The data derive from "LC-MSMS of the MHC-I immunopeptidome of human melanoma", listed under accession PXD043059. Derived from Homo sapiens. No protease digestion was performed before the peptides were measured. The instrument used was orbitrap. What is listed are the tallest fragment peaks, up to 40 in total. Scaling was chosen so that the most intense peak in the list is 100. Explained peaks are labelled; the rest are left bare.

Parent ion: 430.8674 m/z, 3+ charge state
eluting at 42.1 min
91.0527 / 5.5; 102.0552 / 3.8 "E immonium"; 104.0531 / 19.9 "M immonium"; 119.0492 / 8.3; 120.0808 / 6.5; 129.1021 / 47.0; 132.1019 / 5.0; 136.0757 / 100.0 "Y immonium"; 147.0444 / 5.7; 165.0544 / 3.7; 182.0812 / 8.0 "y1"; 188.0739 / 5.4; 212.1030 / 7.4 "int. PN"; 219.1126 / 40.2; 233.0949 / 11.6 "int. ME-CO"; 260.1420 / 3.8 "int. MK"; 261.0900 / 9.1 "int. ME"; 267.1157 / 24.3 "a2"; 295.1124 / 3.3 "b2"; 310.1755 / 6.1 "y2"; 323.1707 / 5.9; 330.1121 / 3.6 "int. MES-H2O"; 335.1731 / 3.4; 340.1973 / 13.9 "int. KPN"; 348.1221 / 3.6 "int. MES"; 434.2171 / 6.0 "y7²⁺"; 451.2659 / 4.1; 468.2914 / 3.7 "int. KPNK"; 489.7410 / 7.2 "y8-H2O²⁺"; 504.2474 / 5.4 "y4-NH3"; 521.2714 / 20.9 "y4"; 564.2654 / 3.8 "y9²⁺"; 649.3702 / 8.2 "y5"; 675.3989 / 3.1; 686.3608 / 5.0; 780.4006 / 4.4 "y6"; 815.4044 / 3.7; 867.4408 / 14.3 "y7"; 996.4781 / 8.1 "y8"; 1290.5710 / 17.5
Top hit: YMESMKPNKY
Confidence: firm, 99%
Could also be: none found
Chemical formula: C57H87N13O17S2 | Calculated monoisotopic mass: 1289.5784 Da | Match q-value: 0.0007 | Source protein: Krueppel-like factor 3 (KLF3, P57682) | Observed mass: 1289.580 Da | Order not fixed by the main ion series: P7-N8